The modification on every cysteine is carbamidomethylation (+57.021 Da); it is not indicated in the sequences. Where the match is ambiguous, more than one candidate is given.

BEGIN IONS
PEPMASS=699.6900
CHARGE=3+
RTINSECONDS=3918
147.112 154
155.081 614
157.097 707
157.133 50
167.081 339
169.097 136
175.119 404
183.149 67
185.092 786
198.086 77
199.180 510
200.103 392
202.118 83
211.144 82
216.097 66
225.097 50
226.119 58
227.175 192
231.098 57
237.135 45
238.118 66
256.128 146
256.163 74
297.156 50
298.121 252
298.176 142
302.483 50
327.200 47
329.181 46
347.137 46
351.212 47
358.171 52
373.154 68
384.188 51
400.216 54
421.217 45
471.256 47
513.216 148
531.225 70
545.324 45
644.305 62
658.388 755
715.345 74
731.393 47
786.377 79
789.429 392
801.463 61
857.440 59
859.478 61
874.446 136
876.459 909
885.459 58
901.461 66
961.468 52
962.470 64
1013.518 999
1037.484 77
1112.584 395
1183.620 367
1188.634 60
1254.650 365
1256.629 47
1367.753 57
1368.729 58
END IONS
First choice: GAAPSMGSAIAAVHSMPTSVVR
Chance of being right: 0.99
Modifications: none | Elemental formula: C88H149N27O28S2 | Theoretical neutral mass: 2096.0507 Da | Error: -1.2 ppm | Matched intensity: 67% | Cleavages seen: 12 of 21 | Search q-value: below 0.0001 | Neutral mass: 2096.048 Da
Identified fragments: internal PS-CO = 157.097; internal PS-H2O = 167.081; internal AP = 169.097; y1 = 175.119; internal PS = 185.092; internal GSA-H2O = 198.086; b3 = 200.103; internal GSA = 216.097; internal HS = 225.097; internal VH = 237.135; internal APS-H2O = 238.118; internal APS = 256.128; b4 = 297.156; internal AIAA = 327.200; internal GSAI = 329.181; internal MGSA = 347.137; internal PSMG = 373.154; b5 = 384.188; internal PSMGSA = 531.225; y6 = 658.388; y7 = 789.429; y17 2+ = 857.440; y8 = 876.459; y9 = 1013.518; y10 = 1112.584; y11 = 1183.620; y12 = 1254.650; y13 = 1367.753

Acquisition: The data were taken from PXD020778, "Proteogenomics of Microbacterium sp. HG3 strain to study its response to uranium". Sample from Microbacterium sp. Experimental condition: strain: HG3. Proteins were digested with trypsin. Acquisition instrument: Q Exactive HF.